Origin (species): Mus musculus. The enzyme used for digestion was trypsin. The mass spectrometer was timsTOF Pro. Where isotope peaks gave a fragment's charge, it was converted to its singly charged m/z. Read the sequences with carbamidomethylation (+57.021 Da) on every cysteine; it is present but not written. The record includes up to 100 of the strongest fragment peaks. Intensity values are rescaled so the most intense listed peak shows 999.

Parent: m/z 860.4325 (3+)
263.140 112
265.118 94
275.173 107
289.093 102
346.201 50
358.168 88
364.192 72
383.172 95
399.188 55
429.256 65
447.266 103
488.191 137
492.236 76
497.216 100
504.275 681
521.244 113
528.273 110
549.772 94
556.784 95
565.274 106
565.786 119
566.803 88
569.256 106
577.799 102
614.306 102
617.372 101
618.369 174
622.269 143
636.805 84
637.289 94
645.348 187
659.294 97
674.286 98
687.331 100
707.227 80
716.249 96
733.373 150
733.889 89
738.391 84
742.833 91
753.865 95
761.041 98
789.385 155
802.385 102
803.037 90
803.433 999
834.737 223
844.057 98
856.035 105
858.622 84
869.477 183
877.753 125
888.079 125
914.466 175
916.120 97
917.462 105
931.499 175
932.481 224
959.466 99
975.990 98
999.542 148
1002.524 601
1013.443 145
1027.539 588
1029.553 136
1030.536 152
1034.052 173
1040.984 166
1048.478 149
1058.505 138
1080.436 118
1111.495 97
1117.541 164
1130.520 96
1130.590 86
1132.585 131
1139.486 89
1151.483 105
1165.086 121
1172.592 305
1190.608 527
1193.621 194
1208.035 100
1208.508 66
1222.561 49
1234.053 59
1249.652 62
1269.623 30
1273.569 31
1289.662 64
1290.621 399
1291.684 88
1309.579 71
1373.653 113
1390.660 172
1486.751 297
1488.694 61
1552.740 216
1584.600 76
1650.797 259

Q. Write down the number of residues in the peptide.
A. 25 residues in total.

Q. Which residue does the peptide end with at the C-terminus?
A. Lysine, K.

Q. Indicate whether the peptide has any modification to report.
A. Yes, this peptide has deamidation on N18.

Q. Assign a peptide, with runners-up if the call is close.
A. IASVKPSDAGTYVCQAQN(+0.98)ALGTAQK (very likely, 95%)

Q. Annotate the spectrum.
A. int(YV) = 263.14 | int(TY) = 265.12 | y2 = 275.17 | int(CQAQ) = 488.19 | y5 = 504.28 | y11-H2O(2+) = 556.78 | y11(2+) = 565.79 | y6 = 617.37 | y12-H2O(2+) = 636.81 | y12-NH3(2+) = 637.29 | b13(2+) = 645.35 | b15(2+) = 789.39 | y8 = 803.43 | b9 = 869.48 | y9-NH3 = 914.47 | y9 = 931.50 | y10 = 1002.52 | b11 = 1027.54 | y20(2+) = 1040.98 | b21-NH3(2+) = 1058.51 | b22(2+) = 1117.54 | y11 = 1130.59 | b12-H2O = 1172.59 | b12 = 1190.61 | y12-NH3 = 1273.57 | b13 = 1289.66 | y12 = 1290.62 | y14 = 1552.74

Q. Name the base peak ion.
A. Identity of m/z 803.433: y8 - the last 8 residues (NALGTAQK), charge 1+.